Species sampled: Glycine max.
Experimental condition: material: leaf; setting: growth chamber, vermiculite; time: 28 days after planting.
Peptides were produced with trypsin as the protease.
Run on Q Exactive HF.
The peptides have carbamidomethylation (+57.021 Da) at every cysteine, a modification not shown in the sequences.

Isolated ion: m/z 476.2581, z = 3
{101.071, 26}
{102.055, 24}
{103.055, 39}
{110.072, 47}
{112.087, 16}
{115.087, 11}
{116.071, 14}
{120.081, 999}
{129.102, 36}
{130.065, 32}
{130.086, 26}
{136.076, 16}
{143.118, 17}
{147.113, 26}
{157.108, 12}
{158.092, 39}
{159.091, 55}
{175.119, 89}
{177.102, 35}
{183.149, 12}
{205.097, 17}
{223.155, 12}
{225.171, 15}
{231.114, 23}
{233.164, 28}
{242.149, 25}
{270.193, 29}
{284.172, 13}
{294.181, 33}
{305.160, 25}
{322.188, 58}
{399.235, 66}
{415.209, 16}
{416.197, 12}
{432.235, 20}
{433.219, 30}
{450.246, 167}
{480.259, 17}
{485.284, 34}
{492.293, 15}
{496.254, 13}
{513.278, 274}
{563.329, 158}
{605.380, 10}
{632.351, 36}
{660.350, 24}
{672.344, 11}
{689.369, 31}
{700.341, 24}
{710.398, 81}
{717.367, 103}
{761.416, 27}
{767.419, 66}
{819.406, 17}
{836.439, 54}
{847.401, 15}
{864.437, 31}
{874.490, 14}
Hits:
  RLENFGFIQFR [0.99]
Monoisotopic mass: 1425.7517 Da
Precursor mass error: +0.5 ppm
Explained intensity: 82%
Bonds covered: 9 of 10
Residues whose order the peaks leave open: R1-L2
Assigned peaks: F immonium (120.08), b4 (513.28), y3 (450.25), y4 (563.33), b6 (717.37), y1 (175.12), y5 (710.40), b3 (399.24), y6 (767.42), y2 (322.19), a7 (836.44), y1-NH3 (158.09), a5 (632.35), internal FG-CO (177.10), a4 (485.28), a6 (689.37), b7 (864.44), y3-NH3 (433.22), b2 (270.19), Q immonium (101.07), y2-NH3 (305.16), internal IQ (242.15), b5 (660.35), b6-NH3 (700.34), E immonium (102.06), y3-H2O (432.24), b8-H2O(2+) (480.26), internal FG (205.10), R-NH3 immonium (112.09), b4-NH3 (496.25), y1-H2O (157.11)